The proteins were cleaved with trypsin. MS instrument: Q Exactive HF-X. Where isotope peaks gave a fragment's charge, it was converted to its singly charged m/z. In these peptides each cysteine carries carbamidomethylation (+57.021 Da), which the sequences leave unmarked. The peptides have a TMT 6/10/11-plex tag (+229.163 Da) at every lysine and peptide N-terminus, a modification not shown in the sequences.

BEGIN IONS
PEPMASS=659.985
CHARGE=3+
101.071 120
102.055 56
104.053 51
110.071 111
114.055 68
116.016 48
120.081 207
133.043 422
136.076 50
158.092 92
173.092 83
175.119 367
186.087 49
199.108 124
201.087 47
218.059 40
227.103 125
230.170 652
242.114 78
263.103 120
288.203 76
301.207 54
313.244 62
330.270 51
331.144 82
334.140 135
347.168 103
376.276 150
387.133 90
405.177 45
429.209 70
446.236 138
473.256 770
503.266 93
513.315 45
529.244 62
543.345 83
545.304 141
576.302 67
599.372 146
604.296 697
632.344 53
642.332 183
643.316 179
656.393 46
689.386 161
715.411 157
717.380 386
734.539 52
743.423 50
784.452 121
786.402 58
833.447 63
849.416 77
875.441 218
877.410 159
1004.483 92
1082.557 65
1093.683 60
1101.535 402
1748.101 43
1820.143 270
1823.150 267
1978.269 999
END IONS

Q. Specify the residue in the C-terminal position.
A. Arginine (R).

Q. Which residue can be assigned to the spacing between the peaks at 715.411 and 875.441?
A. The separation is 160.030, consistent with cysteine (C) with carbamidomethylation at residue mass 160.031.

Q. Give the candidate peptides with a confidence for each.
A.
#1 AGDMICPECGLVVGDR	0.99

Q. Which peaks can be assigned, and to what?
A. 102.055: imm. E | 104.053: imm. M | 133.043: imm. C(cam) | 158.092: y1-NH3+ | 175.119: y1+ | 230.170: cleaved tag | 301.207: b1+ | 331.144: int. CGL | 347.168: y3+ | 387.133: int. CPE | 429.209: y4-NH3+ | 446.236: y4+ | 473.256: b3+ | 545.304: y5+ | 576.302: a4+ | 604.296: b4+ | 689.386: a5+ | 715.411: y7+ | 717.380: b5+ | 849.416: a6+ | 875.441: y8+ | 877.410: b6+ | 1004.483: y9+ | 1101.535: y10+

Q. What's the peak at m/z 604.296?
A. The peak at m/z 604.296 comes from b4+, that is, the first 4 residues (AGDM), charge 1+.

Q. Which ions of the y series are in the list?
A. y1, y3, y4, y5, y7, y8, y9 and y10.

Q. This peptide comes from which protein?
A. Transcription initiation factor IIB (GTF2B, Q00403), residues 29 to 44.